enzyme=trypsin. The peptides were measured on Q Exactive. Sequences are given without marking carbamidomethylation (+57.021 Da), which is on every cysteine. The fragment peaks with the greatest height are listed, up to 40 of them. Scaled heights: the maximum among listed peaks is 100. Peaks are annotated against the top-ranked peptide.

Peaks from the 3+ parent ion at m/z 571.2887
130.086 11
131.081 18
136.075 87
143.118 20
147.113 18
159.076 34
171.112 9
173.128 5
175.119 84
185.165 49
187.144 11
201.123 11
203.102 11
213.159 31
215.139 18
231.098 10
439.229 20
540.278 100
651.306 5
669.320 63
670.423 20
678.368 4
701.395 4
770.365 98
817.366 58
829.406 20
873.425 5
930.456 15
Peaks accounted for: 131.081 [internal-GT-CO] | 136.075 [immonium Y] | 143.118 [internal-GL-CO] | 159.076 [internal-GT] | 171.112 [internal-GL] | 175.119 [y1] | 187.144 [internal-LT-CO] | 203.102 [internal-TT] | 215.139 [internal-LT] | 231.098 [internal-TE] | 439.229 [y3] | 540.278 [y4] | 651.306 [y5-H2O] | 669.320 [y5] | 770.365 [y6] | 829.406 [b8]
Proposed peptide: DGTKIQEGLTETTYR [0.90]
Error: +1.1 ppm
Explained intensity: 73%
Backbone bonds with an ion: 6 of 14
Neutral mass: 1710.844 Da
Residues the ladder does not order: D1-G8, T13-Y14